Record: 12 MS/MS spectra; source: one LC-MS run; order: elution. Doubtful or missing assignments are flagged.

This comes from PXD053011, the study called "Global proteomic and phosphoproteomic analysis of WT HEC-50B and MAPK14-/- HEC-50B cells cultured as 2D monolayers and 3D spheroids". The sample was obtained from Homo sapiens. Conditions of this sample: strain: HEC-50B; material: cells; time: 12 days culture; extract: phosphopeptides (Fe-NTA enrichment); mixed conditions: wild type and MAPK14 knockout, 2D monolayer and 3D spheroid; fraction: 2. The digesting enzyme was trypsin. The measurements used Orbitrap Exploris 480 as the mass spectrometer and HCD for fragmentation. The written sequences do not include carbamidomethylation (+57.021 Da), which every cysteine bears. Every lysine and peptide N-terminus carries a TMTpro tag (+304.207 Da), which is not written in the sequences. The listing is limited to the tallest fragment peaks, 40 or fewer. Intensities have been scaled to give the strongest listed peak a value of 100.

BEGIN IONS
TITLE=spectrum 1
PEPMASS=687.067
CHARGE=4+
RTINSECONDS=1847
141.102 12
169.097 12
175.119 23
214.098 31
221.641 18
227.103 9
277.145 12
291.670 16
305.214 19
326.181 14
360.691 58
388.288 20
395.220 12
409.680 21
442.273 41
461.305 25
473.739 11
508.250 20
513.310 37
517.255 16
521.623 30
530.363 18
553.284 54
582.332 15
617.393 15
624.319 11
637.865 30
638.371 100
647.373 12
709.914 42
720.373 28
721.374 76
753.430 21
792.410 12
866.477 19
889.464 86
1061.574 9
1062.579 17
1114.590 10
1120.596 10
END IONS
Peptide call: HAS[Phospho]S[Phospho]S[Phospho]PESPKPAPAPGSHR
P(correct): 95%
Peaks accounted for: int. PA-28 (141.102) | int. PA (169.097) | y1 (175.119) | b1(2+) (221.641) | int. PE (227.103) | y5(2+) (277.145) | b3-98(2+) (291.670) | intact tag (305.214) | b1 (442.273) | b2 (513.310) | int. PK (530.363) | y5 (553.284) | b3-98 (582.332) | int. SPK (617.393) | y6 (624.319) | y11(2+) (709.914) | y7 (721.374) | y12(2+) (753.430) | y8 (792.410) | y14(2+) (866.477) | y9 (889.464)

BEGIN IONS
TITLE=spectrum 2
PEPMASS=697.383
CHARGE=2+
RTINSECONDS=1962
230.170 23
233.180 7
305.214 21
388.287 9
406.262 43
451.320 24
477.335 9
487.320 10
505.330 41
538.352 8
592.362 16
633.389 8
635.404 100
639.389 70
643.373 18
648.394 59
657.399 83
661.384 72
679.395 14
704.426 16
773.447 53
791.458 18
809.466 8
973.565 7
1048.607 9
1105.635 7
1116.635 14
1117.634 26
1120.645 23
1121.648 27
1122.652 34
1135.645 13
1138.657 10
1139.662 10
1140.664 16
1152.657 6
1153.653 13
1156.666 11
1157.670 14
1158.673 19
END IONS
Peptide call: TVSS[Phospho]PSK
P(correct): 99%
Peaks accounted for: intact tag (305.214) | b1 (406.262) | y1 (451.320) | a2 (477.335) | b2-18 (487.320) | b2 (505.330) | y2 (538.352) | b3 (592.362) | y3 (635.404) | precursor-98(2+) (648.394) | b4-98 (661.384) | y4-98 (704.426) | y5-98 (791.458)

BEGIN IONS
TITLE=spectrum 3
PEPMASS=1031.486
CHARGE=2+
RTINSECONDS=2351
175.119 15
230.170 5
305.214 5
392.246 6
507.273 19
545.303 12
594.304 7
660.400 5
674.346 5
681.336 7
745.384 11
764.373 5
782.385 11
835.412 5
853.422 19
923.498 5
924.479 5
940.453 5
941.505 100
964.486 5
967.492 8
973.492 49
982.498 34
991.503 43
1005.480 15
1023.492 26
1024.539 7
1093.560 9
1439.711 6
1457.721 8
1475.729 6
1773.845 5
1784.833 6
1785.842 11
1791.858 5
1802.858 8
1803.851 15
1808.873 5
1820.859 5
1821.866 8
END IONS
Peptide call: SDSSTAST[Phospho]PVAEQIER
P(correct): 99%
Peaks accounted for: y1 (175.119) | intact tag (305.214) | b1 (392.246) | b2 (507.273) | y4 (545.303) | b3 (594.304) | y5 (674.346) | b4 (681.336) | y6 (745.384) | b5-18 (764.373) | b5 (782.385) | b6-18 (835.412) | b6 (853.422) | y8-18 (923.498) | y8-17 (924.479) | b7 (940.453) | y8 (941.505) | precursor-98(2+) (982.498) | b8-98 (1023.492) | y9-98 (1024.539) | y14-98 (1457.721)

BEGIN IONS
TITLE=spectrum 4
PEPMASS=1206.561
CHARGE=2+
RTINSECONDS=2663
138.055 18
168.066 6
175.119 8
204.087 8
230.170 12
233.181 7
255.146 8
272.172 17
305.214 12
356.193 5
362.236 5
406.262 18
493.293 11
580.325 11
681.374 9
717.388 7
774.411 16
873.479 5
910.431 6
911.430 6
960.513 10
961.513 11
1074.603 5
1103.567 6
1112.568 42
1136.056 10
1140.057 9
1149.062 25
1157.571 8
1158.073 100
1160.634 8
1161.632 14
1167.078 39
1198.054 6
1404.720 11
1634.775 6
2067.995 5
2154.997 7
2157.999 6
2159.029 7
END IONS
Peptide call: TSSTCS[Phospho]NESLSVGGTSVTPR as its M+1 isotope
P(correct): 95%
Peaks accounted for: y1 (175.119) | y2-17 (255.146) | y2 (272.172) | intact tag (305.214) | y3-17 (356.193) | b1 (406.262) | b2 (493.293) | b3 (580.325) | b4 (681.374) | y7 (717.388) | y8 (774.411) | y9 (873.479) | b6-98 (910.431) | b6-98 M+1 (911.430) | y10 (960.513) | y10 M+1 (961.513) | y12 (1160.634) | y12 M+1 (1161.632)

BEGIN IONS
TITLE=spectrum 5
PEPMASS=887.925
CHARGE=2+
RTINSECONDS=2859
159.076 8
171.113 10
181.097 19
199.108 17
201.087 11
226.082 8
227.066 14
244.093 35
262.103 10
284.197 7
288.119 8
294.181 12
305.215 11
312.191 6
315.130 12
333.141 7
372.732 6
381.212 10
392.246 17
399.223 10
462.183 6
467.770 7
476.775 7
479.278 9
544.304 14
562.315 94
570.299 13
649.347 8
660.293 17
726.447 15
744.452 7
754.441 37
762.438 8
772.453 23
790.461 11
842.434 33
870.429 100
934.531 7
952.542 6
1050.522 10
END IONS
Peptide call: SST[Phospho]PLPTISSSAEN
P(correct): 85%
Peaks accounted for: int. SA (159.076) | int. PT-28 (171.113) | int. PT-18 (181.097) | int. PT (199.108) | int. AE (201.087) | y2-18 (244.093) | y2 (262.103) | int. SAE (288.119) | int. LPT-18 (294.181) | intact tag (305.215) | int. LPT (312.191) | y3-18 (315.130) | y3 (333.141) | b1 (392.246) | int. PTIS (399.223) | b2 (479.278) | b3-98 (562.315) | b3 (660.293) | b5-98 (772.453) | a5 (842.434) | b5 (870.429) | b7-18 (1050.522)

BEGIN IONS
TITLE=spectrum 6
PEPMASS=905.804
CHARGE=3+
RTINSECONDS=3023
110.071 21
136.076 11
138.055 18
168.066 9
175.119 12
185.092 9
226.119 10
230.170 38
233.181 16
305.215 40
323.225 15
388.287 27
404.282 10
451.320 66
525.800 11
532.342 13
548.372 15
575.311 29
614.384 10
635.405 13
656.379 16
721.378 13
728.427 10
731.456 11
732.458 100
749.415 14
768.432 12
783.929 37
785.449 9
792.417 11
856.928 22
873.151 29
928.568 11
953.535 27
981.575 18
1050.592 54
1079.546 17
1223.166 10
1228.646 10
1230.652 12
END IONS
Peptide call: GSSANASKWS[Phospho]PPQNYK as its M+1 isotope
P(correct): 90%
Peaks accounted for: immonium Y (136.076) | intact tag (305.215) | y1 (451.320) | y6(2+) (525.800) | y2 (614.384) | b8(2+) (656.379) | b5 (721.378) | y3 (728.427) | b9(2+) (749.415) | b10-98(2+) (783.929) | b6 (792.417) | y5 (953.535) | y6 (1050.592)

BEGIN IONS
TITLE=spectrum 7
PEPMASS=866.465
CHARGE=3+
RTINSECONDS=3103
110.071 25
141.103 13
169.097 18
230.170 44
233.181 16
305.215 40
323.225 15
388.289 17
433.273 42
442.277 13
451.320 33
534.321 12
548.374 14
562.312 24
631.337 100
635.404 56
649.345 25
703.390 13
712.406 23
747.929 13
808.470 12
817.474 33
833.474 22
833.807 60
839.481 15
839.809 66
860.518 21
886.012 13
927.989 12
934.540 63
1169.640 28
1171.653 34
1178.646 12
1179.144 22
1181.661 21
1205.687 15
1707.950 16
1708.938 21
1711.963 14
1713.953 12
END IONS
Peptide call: QES[Phospho]PPAAAVRPFTPQPSK as its M+1 isotope
P(correct): 90%
Peaks accounted for: intact tag (305.215) | b1 (433.273) | y1 (451.320) | a2 (534.321) | b2 (562.312) | b3-98 (631.337) | y3 (635.404) | precursor-98(3+) (833.474) | precursor-98(3+) M+1 (833.807) | y5 (860.518) | y14(2+) (886.012) | y15(2+) (934.540) | y8 (1205.687)

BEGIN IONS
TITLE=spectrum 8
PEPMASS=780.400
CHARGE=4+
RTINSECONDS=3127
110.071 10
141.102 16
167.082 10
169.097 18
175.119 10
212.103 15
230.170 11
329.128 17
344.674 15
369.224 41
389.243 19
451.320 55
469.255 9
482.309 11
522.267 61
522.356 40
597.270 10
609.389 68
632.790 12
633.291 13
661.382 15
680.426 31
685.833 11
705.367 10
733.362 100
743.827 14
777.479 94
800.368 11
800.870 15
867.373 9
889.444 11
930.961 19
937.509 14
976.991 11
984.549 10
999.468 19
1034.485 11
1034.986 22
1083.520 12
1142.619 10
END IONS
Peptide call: GCPNPPSS[Phospho]PAHLPTQAAICPASAK as its M+1 isotope
P(correct): 65%
Not ruled out: GCPNPPS[Phospho]SPAHLPTQAAICPASAK as its M+1 isotope [20%]
Peaks accounted for (top candidate): immonium H (110.071) | int. PA-28 (141.102) | int. PA (169.097) | int. PN (212.103) | int. CPA (329.128) | y5(2+) (389.243) | y1 (451.320) | y6(2+) (469.255) | b2 (522.267) | y2 (522.356) | y3 (609.389) | y4 (680.426) | a4 (705.367) | b4 (733.362) | b11(2+) (743.827) | y5 (777.479) | b12(2+) (800.368) | b12(2+) M+1 (800.870) | y6 (937.509) | b17(2+) (1034.485) | b17(2+) M+1 (1034.986) | b8-98 (1083.520)

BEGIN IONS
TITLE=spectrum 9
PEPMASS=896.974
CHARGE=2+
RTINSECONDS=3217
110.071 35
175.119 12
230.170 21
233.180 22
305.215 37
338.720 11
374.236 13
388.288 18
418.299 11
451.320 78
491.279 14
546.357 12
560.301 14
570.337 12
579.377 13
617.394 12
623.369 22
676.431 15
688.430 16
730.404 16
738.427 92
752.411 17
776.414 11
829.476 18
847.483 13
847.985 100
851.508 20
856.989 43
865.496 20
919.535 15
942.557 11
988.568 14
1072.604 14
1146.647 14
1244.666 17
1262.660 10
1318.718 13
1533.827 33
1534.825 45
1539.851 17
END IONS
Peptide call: GES[Phospho]GLVLEGDK as its M+1 isotope
P(correct): 99%
Peaks accounted for: intact tag (305.215) | y1 (451.320) | b2 (491.279) | b3-98 (560.301) | y3 (623.369) | b5-98 (730.404) | y4 (752.411) | b6-98 (829.476) | precursor-98(2+) (847.483) | precursor-98(2+) M+1 (847.985) | y5 (865.496) | b7-98 (942.557)

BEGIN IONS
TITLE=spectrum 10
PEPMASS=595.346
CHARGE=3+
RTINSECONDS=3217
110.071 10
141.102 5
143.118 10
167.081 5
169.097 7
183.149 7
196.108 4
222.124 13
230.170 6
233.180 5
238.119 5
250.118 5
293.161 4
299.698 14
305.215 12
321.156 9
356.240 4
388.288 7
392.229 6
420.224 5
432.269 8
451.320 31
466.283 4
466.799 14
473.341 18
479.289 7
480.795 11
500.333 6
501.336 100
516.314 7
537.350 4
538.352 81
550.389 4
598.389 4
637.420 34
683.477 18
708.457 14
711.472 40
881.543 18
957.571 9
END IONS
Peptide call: PVPITS[Phospho]PAVSK
P(correct): 90%
Not ruled out: PVPIT[Phospho]SPAVSK [10%]
Peaks accounted for (top candidate): int. PA-28 (141.102) | int. PA (169.097) | intact tag (305.215) | y1 (451.320) | a2 (473.341) | b2 (501.336) | y2 (538.352) | b3 (598.389) | y3 (637.420) | a4 (683.477) | y4 (708.457) | b4 (711.472) | b6-98 (881.543)

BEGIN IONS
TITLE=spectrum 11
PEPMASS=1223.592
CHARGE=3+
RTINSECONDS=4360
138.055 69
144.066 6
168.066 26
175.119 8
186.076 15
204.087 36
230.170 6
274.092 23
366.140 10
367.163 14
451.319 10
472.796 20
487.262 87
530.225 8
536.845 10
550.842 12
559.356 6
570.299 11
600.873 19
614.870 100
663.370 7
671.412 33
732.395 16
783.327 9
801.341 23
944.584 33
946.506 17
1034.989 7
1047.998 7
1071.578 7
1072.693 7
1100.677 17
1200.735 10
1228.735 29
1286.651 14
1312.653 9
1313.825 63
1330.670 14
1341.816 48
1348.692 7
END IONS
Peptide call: RVVLGDGVQLPPGDYSTT[Phospho]PGGTLFSTT[Phospho]PGGTR as its M+1 isotope
P(correct): 40%
Not ruled out: RVVLGDGVQLPPGDYS[Phospho]TTPGGTLFSTT[Phospho]PGGTR as its M+1 isotope [30%]; RVVLGDGVQLPPGDYST[Phospho]TPGGTLFSTT[Phospho]PGGTR as its M+1 isotope [10%]
Peaks accounted for (top candidate): y1 (175.119) | int. PPGD (367.163) | b6(2+) (472.796) | y5 (487.262) | int. PPGDY (530.225) | b8(2+) (550.842) | y6-98 (570.299) | b9(2+) (614.870) | b10(2+) (671.412) | b6 (944.584) | b18-98(2+) (1071.578) | b8 (1100.677) | a9 (1200.735) | b9 (1228.735) | a10 (1313.825) | y14-98 (1330.670) | b10 (1341.816)

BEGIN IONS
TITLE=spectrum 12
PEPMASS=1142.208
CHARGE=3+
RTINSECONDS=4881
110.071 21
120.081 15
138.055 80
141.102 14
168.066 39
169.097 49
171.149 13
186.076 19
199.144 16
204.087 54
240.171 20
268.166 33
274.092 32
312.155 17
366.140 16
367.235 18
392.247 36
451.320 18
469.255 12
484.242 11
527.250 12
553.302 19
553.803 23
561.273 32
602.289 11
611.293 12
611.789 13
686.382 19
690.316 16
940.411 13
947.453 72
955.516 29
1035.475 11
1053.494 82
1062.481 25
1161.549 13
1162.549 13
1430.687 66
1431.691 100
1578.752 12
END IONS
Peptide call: SPS[Phospho]QSS[Phospho]LPAVVVETFPATVN[Deamidated]GTVEGGSGAGR as its M+1 isotope
P(correct): 90%
Peaks accounted for: immonium F (120.081) | int. PAV (268.166) | int. PAVV (367.235) | b1 (392.247) | int. PATVN[Deamidated] (484.242) | y7 (561.273) | b4-98 (686.382) | y8 (690.316) | b6-98 (940.411) | y11 (947.453) | b7-98 (1053.494) | y12 (1062.481) | y13 (1161.549) | y13 M+1 (1162.549) | y16 (1430.687) | y16 M+1 (1431.691)